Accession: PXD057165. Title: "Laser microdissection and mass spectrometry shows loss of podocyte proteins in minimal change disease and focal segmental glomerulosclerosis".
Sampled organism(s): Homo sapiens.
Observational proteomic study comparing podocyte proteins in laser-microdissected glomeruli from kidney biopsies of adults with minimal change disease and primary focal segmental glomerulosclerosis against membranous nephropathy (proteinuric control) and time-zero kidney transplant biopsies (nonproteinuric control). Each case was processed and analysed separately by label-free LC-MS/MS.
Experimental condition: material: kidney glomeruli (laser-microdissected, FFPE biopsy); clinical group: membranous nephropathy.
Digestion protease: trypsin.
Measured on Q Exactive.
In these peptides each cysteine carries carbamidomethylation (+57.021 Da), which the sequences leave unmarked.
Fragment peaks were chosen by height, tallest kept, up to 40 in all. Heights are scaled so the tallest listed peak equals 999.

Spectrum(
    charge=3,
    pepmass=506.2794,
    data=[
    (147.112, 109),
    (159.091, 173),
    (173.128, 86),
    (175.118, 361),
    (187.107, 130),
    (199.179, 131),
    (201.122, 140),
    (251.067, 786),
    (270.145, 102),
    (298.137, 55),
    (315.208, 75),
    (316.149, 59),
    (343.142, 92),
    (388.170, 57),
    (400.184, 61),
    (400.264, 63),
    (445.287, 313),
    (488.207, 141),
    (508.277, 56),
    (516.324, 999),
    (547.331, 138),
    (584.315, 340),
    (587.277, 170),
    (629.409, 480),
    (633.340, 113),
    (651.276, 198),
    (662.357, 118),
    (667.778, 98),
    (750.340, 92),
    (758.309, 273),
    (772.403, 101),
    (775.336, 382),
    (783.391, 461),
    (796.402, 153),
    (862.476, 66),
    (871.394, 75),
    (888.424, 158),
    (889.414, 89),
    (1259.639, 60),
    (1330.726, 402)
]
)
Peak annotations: y1 = 175.118 | y4 = 445.287 | y5 = 516.324 | y6 = 629.409 | y6++ = 315.208 | b7 = 775.336 | b7++ = 388.170 | b8 = 888.424 | b3-H2O = 343.142 | b7-NH3 = 758.309 | b8-NH3 = 871.394 | int. GNDI = 400.184 | Imm-W = 159.091
Assignment: WSSKGNDIIAAAKR, probability 90%
Mods: none
Calculated mass: 1515.8158 Da
Matched intensity: 44%
Cleavages seen: 5 of 13
Protein: Vinculin (VCL, P18206)
Position in protein: 980-993
Species: Homo sapiens
Order not shown by the fragments: W1-D7, A11-K13